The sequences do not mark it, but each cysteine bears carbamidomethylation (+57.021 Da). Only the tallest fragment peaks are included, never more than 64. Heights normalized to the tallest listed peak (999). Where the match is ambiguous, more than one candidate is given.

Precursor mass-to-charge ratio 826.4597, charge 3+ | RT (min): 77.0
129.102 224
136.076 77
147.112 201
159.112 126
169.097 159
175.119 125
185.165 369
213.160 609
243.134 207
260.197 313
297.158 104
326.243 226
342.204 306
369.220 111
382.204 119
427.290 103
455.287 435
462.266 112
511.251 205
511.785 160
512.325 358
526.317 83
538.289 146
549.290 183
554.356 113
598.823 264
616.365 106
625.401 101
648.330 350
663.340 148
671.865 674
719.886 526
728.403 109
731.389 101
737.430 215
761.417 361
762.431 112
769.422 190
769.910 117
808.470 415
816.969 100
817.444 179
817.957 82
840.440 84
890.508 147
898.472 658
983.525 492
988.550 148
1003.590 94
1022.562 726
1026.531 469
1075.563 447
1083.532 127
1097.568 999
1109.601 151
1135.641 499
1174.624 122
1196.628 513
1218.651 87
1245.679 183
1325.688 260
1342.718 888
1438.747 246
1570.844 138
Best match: VQGRETRLVLEVAQHLGESTVR
ID confidence: 98%
Monoisotopic mass: 2476.3510 Da | Mass error: +2.5 ppm | Matched intensity: 46% | Bonds covered: 11 of 21 | From protein: ATP synthase F(1) complex subunit beta, mitochondrial (ATP5F1B, P06576) | Location: 88-109 | Organism: Homo sapiens | Residues the ladder does not order: V1-L8, G17-E18, S19-V21
Peak labels: y1 (175.119), internal LV-28 (185.165), internal LV (213.160), internal LE (243.134), internal LVL (326.243), internal VLE (342.204), internal LVLE (455.287), y4 (462.266), b9-17^2+ (511.785), y10^2+ (549.290), y11^2+ (598.823), y6 (648.330), y12^2+ (663.340), y13^2+ (719.886), y7 (761.417), y14^2+ (769.422), y15-17^2+ (817.444), y8 (898.472), y9 (1026.531), y10 (1097.568), y11 (1196.628), y12 (1325.688)

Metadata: The sample under study is from Homo sapiens. Fragmentation = HCD.